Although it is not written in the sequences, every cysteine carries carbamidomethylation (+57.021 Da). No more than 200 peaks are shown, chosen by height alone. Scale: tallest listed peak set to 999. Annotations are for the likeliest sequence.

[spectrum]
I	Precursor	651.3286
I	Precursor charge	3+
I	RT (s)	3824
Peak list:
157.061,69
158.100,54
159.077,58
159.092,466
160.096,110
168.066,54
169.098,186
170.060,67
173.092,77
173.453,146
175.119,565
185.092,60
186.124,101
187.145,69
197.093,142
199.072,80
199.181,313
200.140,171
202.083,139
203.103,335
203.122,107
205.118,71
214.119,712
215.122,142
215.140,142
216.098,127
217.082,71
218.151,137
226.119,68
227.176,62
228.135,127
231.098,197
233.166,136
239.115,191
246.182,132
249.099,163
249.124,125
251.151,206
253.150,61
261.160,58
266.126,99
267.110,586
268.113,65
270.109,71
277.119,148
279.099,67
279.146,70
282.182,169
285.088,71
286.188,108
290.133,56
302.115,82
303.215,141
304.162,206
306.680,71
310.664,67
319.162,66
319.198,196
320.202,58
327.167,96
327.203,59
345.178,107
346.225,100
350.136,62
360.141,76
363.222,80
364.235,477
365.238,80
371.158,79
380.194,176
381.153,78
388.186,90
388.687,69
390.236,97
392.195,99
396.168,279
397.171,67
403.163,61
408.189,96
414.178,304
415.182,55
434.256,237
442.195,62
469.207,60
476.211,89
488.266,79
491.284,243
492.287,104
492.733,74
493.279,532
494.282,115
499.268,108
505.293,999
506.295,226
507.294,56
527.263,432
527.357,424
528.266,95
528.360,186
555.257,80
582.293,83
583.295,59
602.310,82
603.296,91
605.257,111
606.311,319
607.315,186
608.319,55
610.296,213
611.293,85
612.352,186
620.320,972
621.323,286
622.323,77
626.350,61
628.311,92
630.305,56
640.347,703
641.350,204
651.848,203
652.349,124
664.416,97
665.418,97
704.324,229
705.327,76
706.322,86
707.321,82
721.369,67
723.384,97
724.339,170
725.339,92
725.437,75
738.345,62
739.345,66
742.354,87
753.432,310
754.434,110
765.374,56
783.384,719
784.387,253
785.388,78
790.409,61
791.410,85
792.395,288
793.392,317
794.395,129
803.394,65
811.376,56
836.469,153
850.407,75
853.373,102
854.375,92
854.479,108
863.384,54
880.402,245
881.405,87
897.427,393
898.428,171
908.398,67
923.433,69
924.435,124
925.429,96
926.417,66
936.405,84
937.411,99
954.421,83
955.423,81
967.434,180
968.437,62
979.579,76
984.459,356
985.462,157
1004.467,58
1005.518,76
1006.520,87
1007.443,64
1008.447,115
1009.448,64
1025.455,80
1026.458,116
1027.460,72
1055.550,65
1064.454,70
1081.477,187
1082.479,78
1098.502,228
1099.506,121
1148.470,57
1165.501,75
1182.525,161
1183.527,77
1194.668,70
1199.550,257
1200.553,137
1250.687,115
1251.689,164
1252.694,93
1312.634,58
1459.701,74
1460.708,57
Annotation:
- 175.119: y1
- 187.145: int. IT-CO
- 199.181: a2
- 202.083: int. NS
- 215.140: int. IT
- 216.098: int. TN
- 227.176: b2
- 233.166: int. FI-CO
- 239.115: int. HE-CO
- 249.099: int. HE-H2O
- 249.124: int. EF-CO
- 251.151: int. IH
- 253.150: y4 2+
- 261.160: int. FI
- 267.110: int. HE
- 268.113: int. HE 13C
- 277.119: int. EF
- 279.099: int. YD
- 286.188: y2-NH3
- 303.215: y2
- 310.664: y5 2+
- 346.225: b3-H2O
- 350.136: int. YDA
- 364.235: b3
- 365.238: b3 13C
- 380.194: int. IHE
- 392.195: y6 2+
- 396.168: int. HEF-H2O
- 397.171: int. HEF-H2O 13C
- 414.178: int. HEF
- 415.182: int. HEF 13C
- 434.256: y3
- 488.266: y4-NH3
- 492.733: y8 2+
- 493.279: b4
- 494.282: b4 13C
- 505.293: y4
- 506.295: y4 13C
- 527.263: int. IHEF
- 528.266: int. IHEF 13C
- 602.310: y5-H2O
- 603.296: y5-NH3
- 612.352: a5
- 620.320: y5
- 621.323: y5 13C
- 622.323: y5 13C2
- 640.347: b5
- 641.350: b5 13C
- 725.437: a6
- 753.432: b6
- 754.434: b6 13C
- 765.374: y6-H2O
- 783.384: y6
- 784.387: y6 13C
- 785.388: y6 13C2
- 836.469: b7-H2O
- 854.479: b7
- 880.402: y7-NH3
- 881.405: y7-NH3 13C
- 897.427: y7
- 898.428: y7 13C
- 967.434: y8-NH3
- 968.437: y8-NH3 13C
- 984.459: y8
- 985.462: y8 13C
- 1055.550: b9
- 1081.477: y9-NH3
- 1082.479: y9-NH3 13C
- 1098.502: y9
- 1099.506: y9 13C
- 1182.525: y10-NH3
- 1183.527: y10-NH3 13C
- 1199.550: y10
- 1200.553: y10 13C
- 1312.634: y11
- 1459.701: y12
- 1460.708: y12 13C
Candidate: IIHEFITNSNYDAMKR (confident, 99%)
Molecular formula: C86H134N24O26S; Monoisotopic mass: 1950.9622 Da; Mass error: +0.9 ppm; Intensity explained: 53%; Backbone bonds with an ion: 14 of 15; From protein: ParB/Sulfiredoxin domain-containing protein (HMPREF0397_1791, D5RF06); Protein positions: 77-92; Taxon: Fusobacterium nucleatum
Looks chimeric with: TEELHQDTAMWDTATAK [z=3] - y2 218.151, b2 231.098, y3 319.198, b3 360.141, y4 390.236, y5 491.284, y6 606.311, b6 738.345, y7 792.395, b7 853.373, y8 923.433, b8 954.421, b9 1025.455

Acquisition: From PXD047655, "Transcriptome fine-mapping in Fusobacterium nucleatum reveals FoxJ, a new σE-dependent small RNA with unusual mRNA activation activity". Taxonomy: Fusobacterium nucleatum subsp. nucleatum ATCC 23726. Cleavage enzyme: trypsin. Instrument = Orbitrap Fusion; fragmentation = HCD.